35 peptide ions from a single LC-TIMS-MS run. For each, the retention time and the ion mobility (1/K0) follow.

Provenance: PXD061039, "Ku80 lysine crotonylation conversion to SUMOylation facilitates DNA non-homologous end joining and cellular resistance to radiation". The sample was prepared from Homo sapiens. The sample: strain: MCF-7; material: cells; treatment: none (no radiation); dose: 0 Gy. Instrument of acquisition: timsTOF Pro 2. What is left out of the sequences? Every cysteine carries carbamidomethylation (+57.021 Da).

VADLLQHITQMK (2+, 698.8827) RT 43.7 min; 1/K0 = 1.019
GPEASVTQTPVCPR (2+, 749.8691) RT 16.9 min; 1/K0 = 0.991
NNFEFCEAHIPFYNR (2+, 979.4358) RT 52.1 min; 1/K0 = 1.164
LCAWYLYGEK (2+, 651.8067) RT 44.9 min; 1/K0 = 0.962
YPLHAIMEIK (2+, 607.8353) RT 33.7 min; 1/K0 = 0.966
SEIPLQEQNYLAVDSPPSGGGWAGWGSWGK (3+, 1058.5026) RT 77.7 min; 1/K0 = 1.073
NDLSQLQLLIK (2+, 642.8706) RT 61.6 min; 1/K0 = 0.969
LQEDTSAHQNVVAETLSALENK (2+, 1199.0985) RT 59.5 min; 1/K0 = 1.324
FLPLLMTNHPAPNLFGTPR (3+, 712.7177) RT 71.9 min; 1/K0 = 0.886
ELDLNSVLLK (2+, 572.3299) RT 57.5 min; 1/K0 = 0.924
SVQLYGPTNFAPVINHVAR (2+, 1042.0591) RT 53.9 min; 1/K0 = 1.259
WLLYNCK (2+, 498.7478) RT 34.3 min; 1/K0 = 0.850
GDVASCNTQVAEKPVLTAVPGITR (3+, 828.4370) RT 42.3 min; 1/K0 = 1.106
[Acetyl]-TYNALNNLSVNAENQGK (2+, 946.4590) RT 18.6 min; 1/K0 = 1.133
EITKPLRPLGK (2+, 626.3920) RT 8.9 min; 1/K0 = 0.960
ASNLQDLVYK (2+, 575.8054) RT 29.6 min; 1/K0 = 0.896
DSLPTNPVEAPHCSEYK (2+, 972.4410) RT 23.6 min; 1/K0 = 1.137
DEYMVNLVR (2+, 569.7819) RT 40.5 min; 1/K0 = 0.911
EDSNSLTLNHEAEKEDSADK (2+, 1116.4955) RT 8.2 min; 1/K0 = 1.198
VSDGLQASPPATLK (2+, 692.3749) RT 24.6 min; 1/K0 = 0.993
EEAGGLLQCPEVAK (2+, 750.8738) RT 30.4 min; 1/K0 = 1.020
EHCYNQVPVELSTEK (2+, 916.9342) RT 22.6 min; 1/K0 = 1.102
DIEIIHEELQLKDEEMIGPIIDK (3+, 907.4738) RT 71.8 min; 1/K0 = 1.106
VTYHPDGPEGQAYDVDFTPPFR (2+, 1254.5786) RT 52.7 min; 1/K0 = 1.301
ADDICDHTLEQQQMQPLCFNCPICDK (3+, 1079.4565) RT 52.0 min; 1/K0 = 1.060
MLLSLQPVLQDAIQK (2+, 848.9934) RT 74.2 min; 1/K0 = 1.121
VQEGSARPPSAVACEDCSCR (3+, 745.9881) RT 8.9 min; 1/K0 = 0.900
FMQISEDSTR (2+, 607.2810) RT 19.0 min; 1/K0 = 0.927
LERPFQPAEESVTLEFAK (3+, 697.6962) RT 49.1 min; 1/K0 = 0.889
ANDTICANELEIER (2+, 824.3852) RT 33.7 min; 1/K0 = 1.057
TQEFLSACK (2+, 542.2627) RT 13.2 min; 1/K0 = 0.872
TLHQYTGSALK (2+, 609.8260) RT 7.2 min; 1/K0 = 0.968
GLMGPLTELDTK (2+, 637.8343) RT 51.2 min; 1/K0 = 0.951
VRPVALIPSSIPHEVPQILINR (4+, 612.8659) RT 64.8 min; 1/K0 = 0.901
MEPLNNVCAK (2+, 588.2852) RT 15.1 min; 1/K0 = 0.915